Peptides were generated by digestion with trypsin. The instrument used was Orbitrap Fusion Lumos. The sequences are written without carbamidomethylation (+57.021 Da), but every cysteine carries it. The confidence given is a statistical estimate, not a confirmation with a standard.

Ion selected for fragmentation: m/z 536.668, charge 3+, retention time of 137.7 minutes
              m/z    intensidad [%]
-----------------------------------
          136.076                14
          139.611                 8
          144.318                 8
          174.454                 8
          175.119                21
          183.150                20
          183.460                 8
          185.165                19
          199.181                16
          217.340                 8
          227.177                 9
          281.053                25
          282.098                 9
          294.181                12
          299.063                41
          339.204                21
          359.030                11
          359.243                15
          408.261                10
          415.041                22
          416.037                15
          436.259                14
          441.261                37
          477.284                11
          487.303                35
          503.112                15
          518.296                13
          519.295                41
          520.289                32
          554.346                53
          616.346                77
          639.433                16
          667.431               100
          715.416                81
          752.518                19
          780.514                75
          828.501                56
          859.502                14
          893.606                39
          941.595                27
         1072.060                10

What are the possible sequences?
RGQVLILLVEQALR
Certainty: very high
Other contenders: none

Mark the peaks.
y1 at 175.12 | internal LI-CO at 199.18 | internal LI at 227.18 | y3 at 359.24 | b4 at 441.26 | y4 at 487.30 | b5 at 554.35 | y5 at 616.35 | a6 at 639.43 | b6 at 667.43 | y6 at 715.42 | a7 at 752.52 | b7 at 780.51 | y7 at 828.50 | b8 at 893.61